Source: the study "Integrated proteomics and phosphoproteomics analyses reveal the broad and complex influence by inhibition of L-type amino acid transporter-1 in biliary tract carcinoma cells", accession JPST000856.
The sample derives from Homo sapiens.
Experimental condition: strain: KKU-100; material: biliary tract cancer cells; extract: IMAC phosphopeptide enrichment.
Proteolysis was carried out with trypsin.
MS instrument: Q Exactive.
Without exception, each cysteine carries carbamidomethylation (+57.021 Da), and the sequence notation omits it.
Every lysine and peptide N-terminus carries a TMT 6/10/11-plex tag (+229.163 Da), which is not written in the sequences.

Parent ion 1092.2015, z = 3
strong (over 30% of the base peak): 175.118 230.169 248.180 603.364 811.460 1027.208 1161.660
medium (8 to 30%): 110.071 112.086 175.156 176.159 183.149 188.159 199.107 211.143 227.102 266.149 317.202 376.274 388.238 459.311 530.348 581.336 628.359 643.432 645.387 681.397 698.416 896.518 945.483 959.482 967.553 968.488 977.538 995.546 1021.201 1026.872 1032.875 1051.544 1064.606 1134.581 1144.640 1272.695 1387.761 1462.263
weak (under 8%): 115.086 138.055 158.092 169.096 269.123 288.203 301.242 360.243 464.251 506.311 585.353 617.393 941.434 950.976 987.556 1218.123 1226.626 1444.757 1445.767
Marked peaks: 112.09 [immonium R-NH3] | 158.09 [y1-NH3] | 169.10 [internal PA] | 175.12 [y1] | 183.15 [internal PL-CO] | 199.11 [internal PT] | 211.14 [internal PL] | 227.10 [internal PE] | 230.17 [intact tag] | 266.15 [internal PPA] | 317.20 [b1] | 360.24 [a2] | 388.24 [b2] | 464.25 [internal PPAPT] | 581.34 [y11++] | 617.39 [a4] | 628.36 [b4-NH3] | 645.39 [b4] | 681.40 [y6-NH3] | 698.42 [y6] | 811.46 [b6-H3PO4] | 896.52 [y8] | 967.55 [y9] | 1051.54 [y20++] | 1064.61 [y10] | 1134.58 [y22-H3PO4++] | 1144.64 [y11-NH3] | 1161.66 [y11] | 1272.70 [y12-H2O] | 1387.76 [y13]
Best match: SATRPS(ph)PS(ph)PERSSTGPEPPAPTPLLAER
Confidence in the match: 40%
Other possibilities: SATRPS(ph)PSPERSST(ph)GPEPPAPTPLLAER 15%; SATRPS(ph)PSPERS(ph)STGPEPPAPTPLLAER 15%; SATRPS(ph)PSPERSS(ph)TGPEPPAPTPLLAER 10%; anything else 20%
Measured neutral mass: 3273.583 Da